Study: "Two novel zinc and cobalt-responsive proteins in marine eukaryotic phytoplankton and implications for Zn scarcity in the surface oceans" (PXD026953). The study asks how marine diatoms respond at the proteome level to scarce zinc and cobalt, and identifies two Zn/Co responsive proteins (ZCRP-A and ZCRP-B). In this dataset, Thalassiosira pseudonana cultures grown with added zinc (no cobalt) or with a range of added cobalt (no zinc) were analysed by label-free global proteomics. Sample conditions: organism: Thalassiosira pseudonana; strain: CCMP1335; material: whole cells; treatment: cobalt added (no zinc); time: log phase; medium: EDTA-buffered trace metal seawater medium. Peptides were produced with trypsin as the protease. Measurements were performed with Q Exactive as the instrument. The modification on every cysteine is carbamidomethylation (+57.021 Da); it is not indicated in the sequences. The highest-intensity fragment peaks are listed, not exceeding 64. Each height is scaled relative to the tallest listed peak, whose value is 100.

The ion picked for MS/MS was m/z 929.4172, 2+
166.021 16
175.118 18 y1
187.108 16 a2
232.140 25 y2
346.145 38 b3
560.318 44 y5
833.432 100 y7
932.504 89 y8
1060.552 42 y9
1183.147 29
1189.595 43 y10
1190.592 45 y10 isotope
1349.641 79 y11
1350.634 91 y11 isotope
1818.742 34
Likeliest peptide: VDMYCEQVCITNLGR (99%)
Modifications: only the fixed ones
Formula: C76H124N22O26S3
Monoisotopic mass: 1856.8219 Da
Precursor error: -1.1 ppm
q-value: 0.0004